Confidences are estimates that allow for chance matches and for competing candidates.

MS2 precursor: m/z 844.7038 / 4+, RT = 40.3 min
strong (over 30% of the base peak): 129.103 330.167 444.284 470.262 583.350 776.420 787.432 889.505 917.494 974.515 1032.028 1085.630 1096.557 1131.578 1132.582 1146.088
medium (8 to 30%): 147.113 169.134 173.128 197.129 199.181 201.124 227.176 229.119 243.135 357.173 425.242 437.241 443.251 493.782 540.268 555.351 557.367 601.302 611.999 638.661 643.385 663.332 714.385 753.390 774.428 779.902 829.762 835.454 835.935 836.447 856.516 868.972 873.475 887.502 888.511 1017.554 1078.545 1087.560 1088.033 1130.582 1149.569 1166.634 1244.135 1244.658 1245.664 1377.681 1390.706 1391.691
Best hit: IIEKYEIPVVEDNPYGELRFDGEILPSLK
Chance of being right: 0.99
PTMs: none; Calculated mass: 3374.7650 Da; Precursor mass error: +6.3 ppm; Matched intensity: 60%; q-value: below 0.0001; Protein's organism: Methanococcus maripaludis; Measured neutral mass: 3374.786 Da
Peak assignments: y1-H2O 129.103 | y1 147.113 | internal-PV-CO 169.134 | internal-SL-CO 173.128 | internal-PV 197.129 | a2 199.181 | internal-SL 201.124 | b2 227.176 | internal-VE 229.119 | internal-IE 243.135 | internal-PVVE 425.242 | y4 444.284 | b8++ 493.782 | internal-PVVED 540.268 | y5 557.367 | y16+++ 611.999 | b19+++ 753.390 | b6 776.420 | y14++ 787.432 | y22+++ 829.762 | y8 856.516 | y15++ 868.972 | b7 889.505 | y16++ 917.494 | y17++ 974.515 | y18++ 1032.028 | b9 1085.630 | y19-NH3++ 1088.033 | y19++ 1096.557 | y20++ 1146.088 | y22++ 1244.135

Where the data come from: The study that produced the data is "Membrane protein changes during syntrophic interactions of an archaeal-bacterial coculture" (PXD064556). The study covers Nitratidesulfovibrio vulgaris str. Hildenborough and Methanococcus maripaludis S2. Experimental condition: treatment: monoculture; material: whole cells; medium: CCMA medium, anaerobic, 37 °C; time: stationary phase. Enzyme: trypsin. Instrument = Orbitrap Exploris 480; fragmentation = HCD.